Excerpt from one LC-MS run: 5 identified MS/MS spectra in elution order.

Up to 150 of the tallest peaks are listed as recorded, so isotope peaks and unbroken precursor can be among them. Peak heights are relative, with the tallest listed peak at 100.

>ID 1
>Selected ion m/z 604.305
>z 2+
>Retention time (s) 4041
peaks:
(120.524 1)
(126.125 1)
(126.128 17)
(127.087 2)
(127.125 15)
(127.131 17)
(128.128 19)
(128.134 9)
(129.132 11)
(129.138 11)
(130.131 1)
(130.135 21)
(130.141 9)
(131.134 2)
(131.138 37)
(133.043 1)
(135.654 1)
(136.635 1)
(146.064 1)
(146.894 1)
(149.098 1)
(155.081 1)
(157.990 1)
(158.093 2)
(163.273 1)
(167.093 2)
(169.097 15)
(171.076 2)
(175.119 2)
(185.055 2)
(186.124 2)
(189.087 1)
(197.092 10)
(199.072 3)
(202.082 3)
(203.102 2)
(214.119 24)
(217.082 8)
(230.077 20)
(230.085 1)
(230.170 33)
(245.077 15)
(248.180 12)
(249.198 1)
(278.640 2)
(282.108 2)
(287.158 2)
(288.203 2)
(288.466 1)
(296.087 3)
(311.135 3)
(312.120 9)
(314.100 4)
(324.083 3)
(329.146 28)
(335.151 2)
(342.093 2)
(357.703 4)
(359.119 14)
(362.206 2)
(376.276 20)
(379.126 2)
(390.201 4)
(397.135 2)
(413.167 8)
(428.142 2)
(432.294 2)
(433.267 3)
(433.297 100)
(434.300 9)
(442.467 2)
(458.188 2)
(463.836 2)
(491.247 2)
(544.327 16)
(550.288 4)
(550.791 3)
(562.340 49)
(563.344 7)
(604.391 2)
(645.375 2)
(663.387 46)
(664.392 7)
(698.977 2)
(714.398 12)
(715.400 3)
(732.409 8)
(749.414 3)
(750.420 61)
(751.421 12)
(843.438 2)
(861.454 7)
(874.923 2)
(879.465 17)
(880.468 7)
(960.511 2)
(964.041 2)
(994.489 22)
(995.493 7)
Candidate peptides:
#1 VNDESTEGK[TMT6plex] (very high)
Fragment assignments:
  433.297 y2
  750.420 y5
  562.340 y3
  663.387 y4
  131.138 tag reporter
  230.170 whole tag
  329.146 b3
  214.119 b2
  994.489 y7
  130.135 tag reporter
  376.276 y1
  230.077 int ND
  128.128 tag reporter
  126.128 tag reporter
  879.465 y6
  127.131 tag reporter
  544.327 y3-H2O
  127.125 tag reporter
  245.077 int DE
  359.119 int NDE
  751.421 y5 isotope
  129.132 tag reporter
  129.138 tag reporter
  197.092 b2-NH3
  128.134 tag reporter
  312.120 b3-NH3
  130.141 tag reporter
  434.300 y2 isotope
  217.082 int ES
  732.409 y5-H2O
  563.344 y3 isotope
  880.468 y6 isotope
  664.392 y4 isotope
  861.454 y6-H2O
  995.493 y7 isotope
  311.135 b3-H2O
  202.082 int ND-CO
  199.072 int ES-H2O
  171.076 int ST-H2O
  458.188 b4
  645.375 y4-H2O
  186.124 a2
  131.134 tag reporter
  189.087 int ST
  130.131 tag reporter
  126.125 tag reporter

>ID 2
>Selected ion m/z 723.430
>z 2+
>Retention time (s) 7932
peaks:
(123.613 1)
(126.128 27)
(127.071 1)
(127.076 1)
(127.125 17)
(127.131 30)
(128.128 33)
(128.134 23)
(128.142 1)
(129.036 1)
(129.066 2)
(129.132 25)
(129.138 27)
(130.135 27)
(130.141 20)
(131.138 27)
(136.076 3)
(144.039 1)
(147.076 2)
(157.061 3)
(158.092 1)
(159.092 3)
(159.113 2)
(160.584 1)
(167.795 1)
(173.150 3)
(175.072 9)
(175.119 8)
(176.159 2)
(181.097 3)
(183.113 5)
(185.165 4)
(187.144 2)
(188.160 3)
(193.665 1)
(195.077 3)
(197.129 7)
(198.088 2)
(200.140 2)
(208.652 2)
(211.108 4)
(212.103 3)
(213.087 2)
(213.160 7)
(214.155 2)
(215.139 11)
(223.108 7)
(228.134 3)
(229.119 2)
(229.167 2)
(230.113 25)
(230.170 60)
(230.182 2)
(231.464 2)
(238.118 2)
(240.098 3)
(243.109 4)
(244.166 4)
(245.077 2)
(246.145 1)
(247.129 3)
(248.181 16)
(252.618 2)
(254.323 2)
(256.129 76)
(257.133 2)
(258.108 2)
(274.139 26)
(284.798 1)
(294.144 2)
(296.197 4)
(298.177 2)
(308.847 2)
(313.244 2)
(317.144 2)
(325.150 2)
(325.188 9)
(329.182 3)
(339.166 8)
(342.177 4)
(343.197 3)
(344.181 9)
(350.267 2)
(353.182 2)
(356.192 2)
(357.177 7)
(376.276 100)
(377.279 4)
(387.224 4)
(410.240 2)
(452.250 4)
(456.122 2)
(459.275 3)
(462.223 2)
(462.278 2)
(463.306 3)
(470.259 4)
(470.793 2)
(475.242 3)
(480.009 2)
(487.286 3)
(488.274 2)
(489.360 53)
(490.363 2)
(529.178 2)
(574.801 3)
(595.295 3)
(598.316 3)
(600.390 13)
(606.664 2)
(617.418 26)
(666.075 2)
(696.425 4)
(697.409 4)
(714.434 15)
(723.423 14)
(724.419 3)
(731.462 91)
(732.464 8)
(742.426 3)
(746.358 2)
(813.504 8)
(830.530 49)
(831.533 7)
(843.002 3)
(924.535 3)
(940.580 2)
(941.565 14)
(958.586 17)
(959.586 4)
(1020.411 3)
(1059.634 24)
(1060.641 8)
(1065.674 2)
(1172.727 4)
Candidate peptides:
#1 SSVLTQVNQLK[TMT6plex] (very high)
Fragment assignments:
  376.276 y1
  731.462 y4
  256.129 b3-H2O
  230.170 whole tag
  489.360 y2
  830.530 y5
  128.128 tag reporter
  127.131 tag reporter
  130.135 tag reporter
  131.138 tag reporter
  129.138 tag reporter
  126.128 tag reporter
  274.139 b3
  617.418 y3
  230.113 int TQ
  129.132 tag reporter
  1059.634 y7
  128.134 tag reporter
  130.141 tag reporter
  958.586 y6
  127.125 tag reporter
  941.565 y6-NH3
  600.390 y3-NH3
  215.139 int LT
  325.188 int LTQ-H2O
  175.072 b2
  732.464 y4 isotope
  813.504 y5-NH3
  1060.641 y7 isotope
  213.160 int VL
  831.533 y5 isotope
  197.129 int LT-H2O
  387.224 b4
  243.109 int NQ
  185.165 int VL-CO
  342.177 int QVN
  959.586 y6 isotope
  377.279 y1 isotope
  1172.727 y8
  470.259 b5-H2O
  598.316 b6-H2O
  228.134 int QV
  212.103 int TQ-H2O
  329.182 int TQV
  343.197 int LTQ
  157.061 b2-H2O
  147.076 a2
  488.274 b5
  490.363 y2 isotope
  356.192 int NQL
  200.140 int QV-CO
  257.133 b3-H2O isotope
  187.144 int LT-CO
  246.145 a3
  128.142 tag reporter

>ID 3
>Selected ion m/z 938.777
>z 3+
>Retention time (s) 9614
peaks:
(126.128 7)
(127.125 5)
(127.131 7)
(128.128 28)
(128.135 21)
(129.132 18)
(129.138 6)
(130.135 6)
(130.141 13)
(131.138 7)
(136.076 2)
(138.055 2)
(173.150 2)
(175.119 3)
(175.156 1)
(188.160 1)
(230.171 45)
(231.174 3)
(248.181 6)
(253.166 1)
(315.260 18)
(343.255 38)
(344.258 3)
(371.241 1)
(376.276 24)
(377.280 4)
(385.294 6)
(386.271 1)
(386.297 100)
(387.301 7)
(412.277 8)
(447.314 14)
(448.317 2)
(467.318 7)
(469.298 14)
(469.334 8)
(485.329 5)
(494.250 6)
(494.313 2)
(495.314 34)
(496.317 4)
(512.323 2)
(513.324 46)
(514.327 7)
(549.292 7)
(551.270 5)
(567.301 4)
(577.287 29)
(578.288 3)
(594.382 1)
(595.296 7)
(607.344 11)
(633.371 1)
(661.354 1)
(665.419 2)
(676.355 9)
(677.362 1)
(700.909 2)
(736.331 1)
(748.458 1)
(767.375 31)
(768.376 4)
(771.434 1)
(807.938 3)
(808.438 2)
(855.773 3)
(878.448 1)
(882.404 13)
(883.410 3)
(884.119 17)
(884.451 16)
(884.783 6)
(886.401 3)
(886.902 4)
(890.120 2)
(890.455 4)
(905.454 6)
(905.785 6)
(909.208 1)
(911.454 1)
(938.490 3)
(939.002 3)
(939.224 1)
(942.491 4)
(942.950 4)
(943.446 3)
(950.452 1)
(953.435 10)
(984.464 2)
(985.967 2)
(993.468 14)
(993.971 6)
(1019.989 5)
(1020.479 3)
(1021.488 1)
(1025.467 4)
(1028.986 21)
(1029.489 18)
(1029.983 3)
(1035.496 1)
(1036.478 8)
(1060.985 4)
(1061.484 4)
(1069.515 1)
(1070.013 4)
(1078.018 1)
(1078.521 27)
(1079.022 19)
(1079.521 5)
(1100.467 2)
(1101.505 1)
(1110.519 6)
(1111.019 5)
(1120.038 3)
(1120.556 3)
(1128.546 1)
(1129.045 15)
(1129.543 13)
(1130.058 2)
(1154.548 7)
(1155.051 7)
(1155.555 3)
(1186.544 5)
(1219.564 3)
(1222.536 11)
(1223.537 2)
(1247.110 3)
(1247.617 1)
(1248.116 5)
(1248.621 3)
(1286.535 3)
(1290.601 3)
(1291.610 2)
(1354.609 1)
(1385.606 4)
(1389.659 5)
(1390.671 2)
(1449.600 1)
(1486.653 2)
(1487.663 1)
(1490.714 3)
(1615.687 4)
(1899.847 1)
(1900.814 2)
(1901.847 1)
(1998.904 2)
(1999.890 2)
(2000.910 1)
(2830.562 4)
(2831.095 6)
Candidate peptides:
#1 [TMT6plex]-LC[Trioxidation]TVATLRETYGEM[Oxidation]ADC[Carbamidomethyl]C[Carbamidomethyl]AK[TMT6plex] (high)
Fragment assignments:
  230.171 whole tag
  343.255 b1
  767.375 y4
  577.287 b3-H2O
  128.128 tag reporter
  1078.521 y17-CH4SO(2+)
  376.276 y1
  128.135 tag reporter
  1028.986 y16-CH4SO(2+)
  1079.022 y17-CH4SO(2+) isotope
  315.260 a1
  1029.489 y16-CH4SO(2+) isotope
  129.132 tag reporter
  447.314 y2
  993.468 y15-CH4SO(2+)
  130.141 tag reporter
  882.404 y5
  607.344 y3
  1222.536 y9-CH4SO
  953.435 y6
  676.355 b4-H2O
  1036.478 y7-CH4SO
  131.138 tag reporter
  126.128 tag reporter
  595.296 b3
  127.131 tag reporter
  993.971 y15-CH4SO(2+) isotope
  129.138 tag reporter
  494.250 b2
  130.135 tag reporter
  1110.519 y17(2+)
  1111.019 y17(2+) isotope
  127.125 tag reporter
  1079.521 y17-CH4SO(2+) 2nd isotope
  1060.985 y16(2+)
  768.376 y4 isotope
  1385.606 y10-CH4SO
  1061.484 y16(2+) isotope
  1615.687 y12-CH4SO
  567.301 a3
  377.280 y1 isotope
  1025.467 y15(2+)
  344.258 b1 isotope
  578.288 b3-H2O isotope
  883.410 y5 isotope
  1029.983 y16-CH4SO(2+) 2nd isotope
  1286.535 y9
  231.174 whole tag isotope
  448.317 y2 isotope
  1223.537 y9-CH4SO isotope
  136.076 Y immonium
  1100.467 y7
  1486.653 y11-CH4SO
  371.241 int TLR
  677.362 b4-H2O isotope
  1101.505 y17-H2O(2+)
  1487.663 y11-CH4SO isotope
  1449.600 y10

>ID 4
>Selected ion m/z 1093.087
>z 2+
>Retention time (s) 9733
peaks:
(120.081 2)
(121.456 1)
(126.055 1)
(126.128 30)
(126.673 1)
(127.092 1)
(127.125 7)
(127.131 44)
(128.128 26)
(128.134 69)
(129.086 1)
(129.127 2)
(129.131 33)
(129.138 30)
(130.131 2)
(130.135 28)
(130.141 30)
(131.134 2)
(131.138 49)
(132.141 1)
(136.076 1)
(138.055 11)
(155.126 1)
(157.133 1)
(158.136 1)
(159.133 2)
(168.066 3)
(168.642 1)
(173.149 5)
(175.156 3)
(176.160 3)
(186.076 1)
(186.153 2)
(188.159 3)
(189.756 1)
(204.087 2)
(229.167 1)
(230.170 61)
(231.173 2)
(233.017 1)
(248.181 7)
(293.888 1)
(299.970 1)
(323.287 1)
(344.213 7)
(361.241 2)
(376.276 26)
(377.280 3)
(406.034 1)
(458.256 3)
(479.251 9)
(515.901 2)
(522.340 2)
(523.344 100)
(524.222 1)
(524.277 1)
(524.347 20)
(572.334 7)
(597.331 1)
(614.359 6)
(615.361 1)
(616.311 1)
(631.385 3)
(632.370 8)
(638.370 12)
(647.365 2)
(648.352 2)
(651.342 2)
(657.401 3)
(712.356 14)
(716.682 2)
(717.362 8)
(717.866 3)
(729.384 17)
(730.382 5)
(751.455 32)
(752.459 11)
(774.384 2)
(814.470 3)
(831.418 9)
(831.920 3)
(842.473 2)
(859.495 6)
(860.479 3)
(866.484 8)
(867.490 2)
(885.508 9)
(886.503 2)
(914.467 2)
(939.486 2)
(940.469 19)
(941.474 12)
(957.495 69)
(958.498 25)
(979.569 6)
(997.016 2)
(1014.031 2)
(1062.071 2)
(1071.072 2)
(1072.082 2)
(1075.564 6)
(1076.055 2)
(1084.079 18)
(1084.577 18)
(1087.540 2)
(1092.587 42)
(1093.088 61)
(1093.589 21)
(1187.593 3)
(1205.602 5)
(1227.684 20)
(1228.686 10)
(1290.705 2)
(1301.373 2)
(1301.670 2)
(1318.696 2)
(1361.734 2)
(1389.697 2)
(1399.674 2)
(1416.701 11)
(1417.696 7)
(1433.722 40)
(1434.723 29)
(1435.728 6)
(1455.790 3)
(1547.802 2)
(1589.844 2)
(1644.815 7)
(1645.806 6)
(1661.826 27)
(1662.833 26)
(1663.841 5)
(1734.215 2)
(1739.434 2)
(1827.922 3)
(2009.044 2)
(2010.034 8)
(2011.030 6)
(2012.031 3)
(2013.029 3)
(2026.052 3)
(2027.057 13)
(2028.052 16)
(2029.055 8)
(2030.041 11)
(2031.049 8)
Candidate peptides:
#1 [TMT6plex]-NNRDLDFTIDLDFK[TMT6plex] isolated at M+1 (very high)
Fragment assignments:
  523.344 y2
  128.134 tag reporter
  957.495 b6
  230.170 whole tag
  1093.088 parent(2+) isotope
  131.138 tag reporter
  127.131 tag reporter
  1092.587 parent(2+)
  1433.722 b10
  129.131 tag reporter
  751.455 y4
  129.138 tag reporter
  126.128 tag reporter
  130.141 tag reporter
  1434.723 b10 isotope
  130.135 tag reporter
  1661.826 b12
  376.276 y1
  128.128 tag reporter
  1662.833 b12 isotope
  958.498 b6 isotope
  1093.589 parent(2+) 2nd isotope
  524.347 y2 isotope
  1227.684 y8
  940.469 b6-NH3
  1084.079 parent-NH3(2+)
  1084.577 parent-NH3(2+) isotope
  729.384 b4
  712.356 b4-NH3
  941.474 b6-NH3 isotope
  638.370 y3
  752.459 y4 isotope
  1416.701 b10-NH3
  1228.686 y8 isotope
  831.418 b12(2+)
  866.484 y5
  717.362 b10(2+)
  1417.696 b10-NH3 isotope
  1644.815 b12-NH3
  127.125 tag reporter
  344.213 b1
  614.359 b3
  1645.806 b12-NH3 isotope
  979.569 y6
  1435.728 b10 2nd isotope
  730.382 b4 isotope
  1205.602 b8
  1663.841 b12 2nd isotope
  458.256 b2
  717.866 b10(2+) isotope
  1187.593 b8-H2O
  831.920 b12(2+) isotope
  1455.790 y10
  377.280 y1 isotope
  814.470 a5
  1318.696 b9
  231.173 whole tag isotope
  131.134 tag reporter
  1301.670 b9-NH3
  867.490 y5 isotope
  842.473 b5
  1290.705 a9
  1087.540 b7-NH3
  129.127 tag reporter
  120.081 F immonium
  651.342 b9-NH3(2+)
  939.486 b6-H2O
  130.131 tag reporter
  597.331 b3-NH3
  615.361 b3 isotope
  132.141 tag reporter isotope

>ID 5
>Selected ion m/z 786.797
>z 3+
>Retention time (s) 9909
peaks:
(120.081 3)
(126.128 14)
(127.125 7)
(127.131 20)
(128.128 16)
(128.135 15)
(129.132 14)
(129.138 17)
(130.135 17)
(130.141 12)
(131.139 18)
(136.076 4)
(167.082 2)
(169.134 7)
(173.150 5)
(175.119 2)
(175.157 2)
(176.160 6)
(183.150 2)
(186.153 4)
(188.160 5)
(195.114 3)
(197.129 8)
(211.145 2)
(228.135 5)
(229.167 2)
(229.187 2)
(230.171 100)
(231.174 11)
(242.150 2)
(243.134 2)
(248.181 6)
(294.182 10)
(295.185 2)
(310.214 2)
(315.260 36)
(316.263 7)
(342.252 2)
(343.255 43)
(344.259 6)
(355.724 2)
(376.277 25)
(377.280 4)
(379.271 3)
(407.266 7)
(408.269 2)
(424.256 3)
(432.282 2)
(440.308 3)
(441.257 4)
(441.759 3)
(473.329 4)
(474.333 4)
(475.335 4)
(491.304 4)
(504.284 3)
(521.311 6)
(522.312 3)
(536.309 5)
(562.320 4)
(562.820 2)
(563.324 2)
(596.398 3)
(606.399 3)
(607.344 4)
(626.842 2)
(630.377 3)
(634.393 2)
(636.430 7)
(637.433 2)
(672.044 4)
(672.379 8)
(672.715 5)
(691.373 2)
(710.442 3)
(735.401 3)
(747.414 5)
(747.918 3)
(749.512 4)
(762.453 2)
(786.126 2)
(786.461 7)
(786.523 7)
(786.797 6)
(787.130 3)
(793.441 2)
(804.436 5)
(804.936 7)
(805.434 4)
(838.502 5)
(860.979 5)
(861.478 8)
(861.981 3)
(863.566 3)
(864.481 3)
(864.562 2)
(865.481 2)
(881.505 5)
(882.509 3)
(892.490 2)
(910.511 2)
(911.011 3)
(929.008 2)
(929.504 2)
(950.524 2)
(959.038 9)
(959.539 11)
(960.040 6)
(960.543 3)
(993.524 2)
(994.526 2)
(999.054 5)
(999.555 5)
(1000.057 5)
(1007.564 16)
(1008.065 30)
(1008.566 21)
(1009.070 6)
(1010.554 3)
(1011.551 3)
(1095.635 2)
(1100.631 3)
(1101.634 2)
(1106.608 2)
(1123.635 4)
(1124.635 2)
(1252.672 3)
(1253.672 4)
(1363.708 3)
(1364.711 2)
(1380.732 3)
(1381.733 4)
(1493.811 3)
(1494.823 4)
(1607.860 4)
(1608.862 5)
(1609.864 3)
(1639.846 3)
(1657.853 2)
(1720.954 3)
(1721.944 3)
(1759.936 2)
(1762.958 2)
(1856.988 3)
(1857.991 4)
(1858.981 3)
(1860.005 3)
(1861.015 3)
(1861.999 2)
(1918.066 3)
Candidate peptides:
#1 [TMT6plex]-LPPVLNLQELEAYRDK[TMT6plex] isolated at M+2 (very high)
Fragment assignments:
  230.171 whole tag
  343.255 b1
  315.260 a1
  1008.065 y15(2+) isotope
  376.277 y1
  1008.566 y15(2+) 2nd isotope
  127.131 tag reporter
  131.139 tag reporter
  130.135 tag reporter
  129.138 tag reporter
  1007.564 y15(2+)
  128.128 tag reporter
  128.135 tag reporter
  129.132 tag reporter
  126.128 tag reporter
  130.141 tag reporter
  231.174 whole tag isotope
  959.539 y14(2+) isotope
  294.182 int PPV
  959.038 y14(2+)
  672.379 y15(3+) isotope
  861.478 y12(2+) isotope
  804.936 y11(2+) isotope
  636.430 b4
  786.461 parent(3+) isotope
  407.266 int PPVL
  127.125 tag reporter
  316.263 a1 isotope
  344.259 b1 isotope
  521.311 int PPVLN
  1009.070 y15(2+) 3rd isotope
  960.040 y14(2+) 2nd isotope
  786.797 parent(3+) 2nd isotope
  1608.862 y11 isotope
  999.555 y15-NH3(2+) isotope
  672.715 y15(3+) 2nd isotope
  804.436 y11(2+)
  881.505 y5
  860.979 y12(2+)
  1000.057 y15-NH3(2+) 2nd isotope
  747.414 y10(2+)
  999.054 y15-NH3(2+)
  136.076 Y immonium
  1381.733 y9 isotope
  1123.635 y7
  441.257 y5(2+)
  562.320 y7(2+)
  749.512 b5
  1253.672 y8 isotope
  805.434 y11(2+) 2nd isotope
  377.280 y1 isotope
  607.344 y13(3+)
  491.304 y2
  672.044 y15(3+)
  1494.823 y10 isotope
  1607.860 y11
  1252.672 y8
  960.543 y14(2+) 3rd isotope
  1363.708 y9-NH3
  864.481 y5-NH3
  1721.944 y12 isotope
  440.308 b2
  1609.864 y11 2nd isotope
  1380.732 y9
  863.566 b6
  911.011 y13(2+) isotope
  1493.811 y10
  747.918 y10(2+) isotope
  424.256 int PVLN
  1011.551 y6 isotope
  1010.554 y6
  441.759 y5(2+) isotope
  861.981 y12(2+) 2nd isotope
  882.509 y5 isotope
  1720.954 y12
  522.312 int PPVLN isotope
  787.130 parent(3+) 3rd isotope
  630.377 y3-NH3
  562.820 y7(2+) isotope
  637.433 b4 isotope
  865.481 y5-NH3 isotope
  295.185 int PPV isotope
  910.511 y13(2+)
  634.393 int PPVLNL
  993.524 y6-NH3
  950.524 y14-NH3(2+)
  786.126 parent(3+)
  310.214 int PVL
  408.269 int PPVL isotope
  994.526 y6-NH3 isotope
  1364.711 y9-NH3 isotope
  793.441 y4-NH3
  1106.608 y7-NH3
  1124.635 y7 isotope
  563.324 y7(2+) 2nd isotope
  864.562 b6 isotope
  626.842 y8(2+)

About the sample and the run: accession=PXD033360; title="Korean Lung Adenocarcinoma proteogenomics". The sample was prepared from Homo sapiens. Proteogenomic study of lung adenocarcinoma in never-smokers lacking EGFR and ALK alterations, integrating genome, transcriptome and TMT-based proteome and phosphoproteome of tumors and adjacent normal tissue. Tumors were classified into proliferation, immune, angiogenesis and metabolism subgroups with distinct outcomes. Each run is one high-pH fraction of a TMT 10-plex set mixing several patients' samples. Sample conditions: material: lung tissue; clinical group: never-smoker lung adenocarcinoma without EGFR or ALK alteration; extract: tryptic peptides, high-pH reversed-phase fraction, global proteome; fraction: 16. The sample was digested using trypsin. The peptide ions were fragmented by HCD; the mass spectrometer was Q Exactive.